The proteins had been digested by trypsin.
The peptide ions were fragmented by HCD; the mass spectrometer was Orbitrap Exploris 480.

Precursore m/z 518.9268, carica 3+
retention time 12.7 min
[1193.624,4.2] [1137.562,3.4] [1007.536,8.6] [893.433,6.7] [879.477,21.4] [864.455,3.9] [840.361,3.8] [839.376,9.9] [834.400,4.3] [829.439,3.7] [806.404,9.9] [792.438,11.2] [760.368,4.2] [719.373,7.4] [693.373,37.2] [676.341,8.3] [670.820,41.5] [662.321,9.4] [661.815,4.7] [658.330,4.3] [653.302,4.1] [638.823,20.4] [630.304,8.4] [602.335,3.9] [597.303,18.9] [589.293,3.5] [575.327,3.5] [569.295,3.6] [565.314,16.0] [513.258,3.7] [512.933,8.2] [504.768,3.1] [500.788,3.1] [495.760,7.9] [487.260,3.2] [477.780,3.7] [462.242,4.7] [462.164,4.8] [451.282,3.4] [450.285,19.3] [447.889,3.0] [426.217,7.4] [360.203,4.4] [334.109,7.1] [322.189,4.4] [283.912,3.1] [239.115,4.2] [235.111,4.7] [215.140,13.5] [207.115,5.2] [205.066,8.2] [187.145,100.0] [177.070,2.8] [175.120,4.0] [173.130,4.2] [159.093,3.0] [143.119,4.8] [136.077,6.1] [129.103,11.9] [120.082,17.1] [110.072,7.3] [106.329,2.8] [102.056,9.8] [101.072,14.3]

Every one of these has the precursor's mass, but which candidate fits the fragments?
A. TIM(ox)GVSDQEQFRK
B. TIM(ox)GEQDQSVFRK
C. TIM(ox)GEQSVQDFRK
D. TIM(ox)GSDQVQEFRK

Final answer: C, TIM(ox)GEQSVQDFRK. For the b and y ions, the match counts are 4 for A, 6 for B, 9 for C and 4 for D.

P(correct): 99%
What each peak is: {"187.145": "a2", "670.820": "y11²⁺", "693.373": "y5", "879.477": "y7", "638.823": "y11-CH4SO²⁺", "450.285": "y3", "597.303": "y10²⁺", "120.082": "immonium F", "565.314": "y4", "101.072": "immonium Q", "215.140": "b2", "129.103": "y1-H2O", "792.438": "y6", "102.056": "immonium E", "1007.536": "y8", "676.341": "y5-NH3", "205.066": "M(ox)G internal", "495.760": "y8-NH3²⁺", "334.109": "M(ox)GE internal", "661.815": "y11-H2O²⁺", "513.258": "p-NH3³⁺", "177.070": "M(ox)G-CO internal"}